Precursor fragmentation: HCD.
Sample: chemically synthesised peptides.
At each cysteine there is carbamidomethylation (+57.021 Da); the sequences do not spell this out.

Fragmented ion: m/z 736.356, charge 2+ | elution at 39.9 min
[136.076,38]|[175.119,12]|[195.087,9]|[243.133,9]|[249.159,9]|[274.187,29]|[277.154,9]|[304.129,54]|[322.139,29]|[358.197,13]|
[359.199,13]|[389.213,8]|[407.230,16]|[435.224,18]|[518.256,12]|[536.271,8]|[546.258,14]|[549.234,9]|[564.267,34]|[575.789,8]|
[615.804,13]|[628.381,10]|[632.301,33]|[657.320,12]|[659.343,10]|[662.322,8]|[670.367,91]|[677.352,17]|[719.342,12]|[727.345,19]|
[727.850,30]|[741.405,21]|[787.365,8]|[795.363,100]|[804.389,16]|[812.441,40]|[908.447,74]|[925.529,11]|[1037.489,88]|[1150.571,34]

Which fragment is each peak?
| m/z | ion |
|---|---|
| 175.119 | y1 |
| 274.187 | y2 |
| 389.213 | y3 |
| 518.256 | y4 |
| 632.301 | y5 |
| 795.363 | y6 |
| 908.447 | y7 |
| 1037.489 | y8 |
| 1150.571 | y9 |
| 575.789 | y9²⁺ |
| 657.320 | y10²⁺ |
| 322.139 | b3 |
| 435.224 | b4 |
| 564.267 | b5 |
| 677.352 | b6 |
| 304.129 | b3-H2O |
| 546.258 | b5-H2O |
| 659.343 | b6-H2O |
| 407.230 | a4 |
| 536.271 | a5 |
| 727.345 | p-H2O²⁺ |
| 727.850 | p-NH3²⁺ |
| 243.133 | internal-LE |
| 249.159 | internal-YL-CO |
| 277.154 | internal-YL |
| 136.076 | immonium Y |

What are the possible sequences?
ASYLEIYNEDVR
Conf.: almost certain

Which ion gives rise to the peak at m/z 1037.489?
The ion y8 accounts for m/z 1037.489: the last 8 residues (EIYNEDVR), charge 1+.